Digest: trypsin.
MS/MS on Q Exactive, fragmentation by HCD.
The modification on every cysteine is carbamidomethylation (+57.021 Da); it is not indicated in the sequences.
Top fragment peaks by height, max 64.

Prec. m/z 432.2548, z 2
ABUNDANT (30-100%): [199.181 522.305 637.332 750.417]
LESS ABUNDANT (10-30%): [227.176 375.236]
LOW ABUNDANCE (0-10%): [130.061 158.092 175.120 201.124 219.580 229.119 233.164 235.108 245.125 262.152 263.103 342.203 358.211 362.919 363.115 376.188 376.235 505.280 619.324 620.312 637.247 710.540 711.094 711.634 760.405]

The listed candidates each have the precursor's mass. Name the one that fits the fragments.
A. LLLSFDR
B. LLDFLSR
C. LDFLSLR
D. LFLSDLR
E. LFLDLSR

B, LLDFLSR.

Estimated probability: 99%
What each peak is:
175.120	y1 +R
262.152	y2 +S
375.236	y3 +L
522.305	y4 +F
637.332	y5 +D
750.417	y6 +L
227.176	b2 +LL
342.203	b3 +D
158.092	y1-NH3
245.125	y2-NH3
358.211	y3-NH3
505.280	y4-NH3
619.324	y5-H2O
620.312	y5-NH3
199.181	a2
201.124	int(LS)
229.119	int(LD)
235.108	int(DF-CO)
263.103	int(DF)
376.188	int(LDF)